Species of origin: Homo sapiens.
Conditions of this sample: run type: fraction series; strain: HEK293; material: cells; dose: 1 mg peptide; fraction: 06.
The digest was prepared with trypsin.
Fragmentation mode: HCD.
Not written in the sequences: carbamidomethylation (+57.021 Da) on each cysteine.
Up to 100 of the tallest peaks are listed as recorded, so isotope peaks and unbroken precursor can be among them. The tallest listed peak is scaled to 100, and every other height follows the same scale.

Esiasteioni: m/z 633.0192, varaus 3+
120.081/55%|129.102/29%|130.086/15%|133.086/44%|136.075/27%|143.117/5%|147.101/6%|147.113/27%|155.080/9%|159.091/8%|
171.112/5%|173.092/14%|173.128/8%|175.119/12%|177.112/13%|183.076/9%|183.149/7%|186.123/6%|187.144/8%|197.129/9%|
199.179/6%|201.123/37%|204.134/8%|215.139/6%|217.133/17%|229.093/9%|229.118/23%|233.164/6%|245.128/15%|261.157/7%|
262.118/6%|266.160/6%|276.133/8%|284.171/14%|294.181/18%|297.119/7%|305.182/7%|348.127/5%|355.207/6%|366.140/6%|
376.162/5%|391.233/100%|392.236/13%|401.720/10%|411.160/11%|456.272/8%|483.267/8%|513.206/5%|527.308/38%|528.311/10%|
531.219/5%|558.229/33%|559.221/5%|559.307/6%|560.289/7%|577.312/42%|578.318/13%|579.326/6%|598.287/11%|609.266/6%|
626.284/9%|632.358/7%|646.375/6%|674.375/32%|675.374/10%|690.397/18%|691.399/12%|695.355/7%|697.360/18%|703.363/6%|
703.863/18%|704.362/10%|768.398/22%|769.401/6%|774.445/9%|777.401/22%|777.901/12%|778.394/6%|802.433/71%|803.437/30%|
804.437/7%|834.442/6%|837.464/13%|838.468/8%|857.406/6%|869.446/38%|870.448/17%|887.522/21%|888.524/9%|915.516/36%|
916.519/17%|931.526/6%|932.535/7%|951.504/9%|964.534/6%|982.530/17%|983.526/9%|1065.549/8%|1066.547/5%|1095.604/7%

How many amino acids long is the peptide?
16 residues long.

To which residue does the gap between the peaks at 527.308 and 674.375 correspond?
The residue matching the gap of 147.067 is phenylalanine (F), residue mass 147.068.

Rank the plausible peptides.
  RWIAFQILTAVDQAHK (confidence 0.99)

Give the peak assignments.
147.113 y1 +K, 284.171 y2 +H, 355.207 y3 +A, 483.267 y4 +Q, 598.287 y5 +D, 697.360 y6 +V, 768.398 y7 +A, 869.446 y8 +T, 982.530 y9 +L, 1095.604 y10 +I, 456.272 b3 +RWI, 527.308 b4 +A, 674.375 b5 +F, 802.433 b6 +Q, 401.720 b6++, 915.516 b7 +I, 129.102 y1-H2O, 130.086 y1-NH3, 266.160 y2-H2O, 887.522 a7, 120.081 Imm-F, 159.091 Imm-W, 528.311 b4 iso1, 675.374 b5 iso1, 769.401 y7 iso1, 803.437 b6 iso1, 804.437 b6 iso2, 870.448 y8 iso1, 888.524 a7 iso1, 916.519 b7 iso1, 983.526 y9 iso1

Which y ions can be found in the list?
y1, y2, y3, y4, y5, y6, y7, y8, y9 and y10.